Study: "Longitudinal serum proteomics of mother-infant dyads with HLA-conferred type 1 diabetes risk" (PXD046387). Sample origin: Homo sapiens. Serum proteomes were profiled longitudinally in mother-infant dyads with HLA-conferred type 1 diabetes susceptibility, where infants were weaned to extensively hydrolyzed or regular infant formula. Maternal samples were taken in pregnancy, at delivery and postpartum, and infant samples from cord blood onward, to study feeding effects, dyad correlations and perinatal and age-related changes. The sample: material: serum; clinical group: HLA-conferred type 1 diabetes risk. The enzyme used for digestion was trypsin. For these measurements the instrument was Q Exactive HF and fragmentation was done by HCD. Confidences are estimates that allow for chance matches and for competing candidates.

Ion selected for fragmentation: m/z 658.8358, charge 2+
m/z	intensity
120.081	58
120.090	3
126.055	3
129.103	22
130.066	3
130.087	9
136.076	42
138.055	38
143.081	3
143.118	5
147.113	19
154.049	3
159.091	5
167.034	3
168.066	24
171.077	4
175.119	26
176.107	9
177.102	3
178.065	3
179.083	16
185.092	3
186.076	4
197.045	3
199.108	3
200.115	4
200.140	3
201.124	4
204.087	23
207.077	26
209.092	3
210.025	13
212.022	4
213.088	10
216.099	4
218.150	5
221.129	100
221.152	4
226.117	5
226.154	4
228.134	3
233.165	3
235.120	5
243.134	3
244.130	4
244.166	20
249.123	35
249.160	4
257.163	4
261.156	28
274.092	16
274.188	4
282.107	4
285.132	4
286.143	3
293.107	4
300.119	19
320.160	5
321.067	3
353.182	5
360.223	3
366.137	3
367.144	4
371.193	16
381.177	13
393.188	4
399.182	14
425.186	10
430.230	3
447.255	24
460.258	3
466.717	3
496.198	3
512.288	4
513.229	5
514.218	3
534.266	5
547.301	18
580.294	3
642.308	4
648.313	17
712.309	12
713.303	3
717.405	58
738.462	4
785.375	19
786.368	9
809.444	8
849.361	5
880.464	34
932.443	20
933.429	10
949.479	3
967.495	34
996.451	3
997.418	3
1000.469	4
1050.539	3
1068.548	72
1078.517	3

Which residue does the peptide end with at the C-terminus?
Arginine, written R.

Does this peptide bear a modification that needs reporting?
The answer is no.

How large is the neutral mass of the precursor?
It is 1315.657 Da, since (m/z − 1.00728) × 2 gives that value.

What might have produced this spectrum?
* TFTSYGISWVR 99%

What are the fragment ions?
F immonium: 120.08
Y immonium: 136.08
W immonium: 159.09
y1: 175.12
int(IS): 201.12
a2: 221.13
b2: 249.12
y2-NH3: 257.16
y2: 274.19
y3: 460.26
y4: 547.30
y6: 717.41
y7: 880.46
y8-H2O: 949.48
y8: 967.50
y9-H2O: 1050.54
y9: 1068.55